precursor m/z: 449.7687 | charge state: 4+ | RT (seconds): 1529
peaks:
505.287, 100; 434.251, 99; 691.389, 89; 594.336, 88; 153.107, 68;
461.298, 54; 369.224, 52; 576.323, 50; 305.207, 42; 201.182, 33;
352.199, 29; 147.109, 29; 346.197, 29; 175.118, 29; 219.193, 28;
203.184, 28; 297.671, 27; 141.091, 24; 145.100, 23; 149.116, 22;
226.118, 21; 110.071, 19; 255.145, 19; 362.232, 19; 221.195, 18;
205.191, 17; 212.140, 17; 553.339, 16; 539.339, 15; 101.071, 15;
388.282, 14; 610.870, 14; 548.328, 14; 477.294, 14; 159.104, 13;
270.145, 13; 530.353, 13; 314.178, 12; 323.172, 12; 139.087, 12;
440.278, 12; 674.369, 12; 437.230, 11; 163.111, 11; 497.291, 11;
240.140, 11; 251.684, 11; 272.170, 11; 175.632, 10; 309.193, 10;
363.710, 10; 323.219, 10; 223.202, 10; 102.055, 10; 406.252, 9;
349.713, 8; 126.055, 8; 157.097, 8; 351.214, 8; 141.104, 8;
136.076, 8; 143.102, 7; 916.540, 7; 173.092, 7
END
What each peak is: [(175.12, "y1+"), (272.17, "y2+"), (369.22, "y3+"), (497.29, "y4+"), (594.34, "y5+"), (297.67, "y5++"), (691.39, "y6+"), (346.20, "y6++"), (610.87, "y8++"), (434.25, "b1+"), (505.29, "b2+"), (576.32, "b3+"), (553.34, "b5++"), (255.15, "y2-NH3+"), (351.21, "y3-H2O+"), (352.20, "y3-NH3+"), (674.37, "y6-NH3+"), (477.29, "a2+"), (548.33, "a3+"), (226.12, "internal PQ"), (323.17, "internal PPQ"), (101.07, "Imm-Q"), (102.06, "Imm-E")]
Peptide call: [iTRAQ8plex]-EAAPK[iTRAQ8plex]PPQPPR (99%)
Chemical formula: C67[13C]14H134N22[15N]2O21 | Calculated mass: 1795.0566 Da | Mass error: -6.0 ppm | Protein: Dpy-19 like C-mannosyltransferase 1 (DPY19L1, A0A452EL94) | Residues: 11-21

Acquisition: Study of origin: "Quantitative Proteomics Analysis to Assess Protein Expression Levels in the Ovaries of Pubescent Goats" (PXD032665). The analysed material came from Capra hircus. Sample details: strain: Anhui white goat; material: ovary; itraq mix: prepubertal and pubertal ovaries. Peptides were generated by digestion with trypsin. For these measurements the instrument was Q Exactive HF.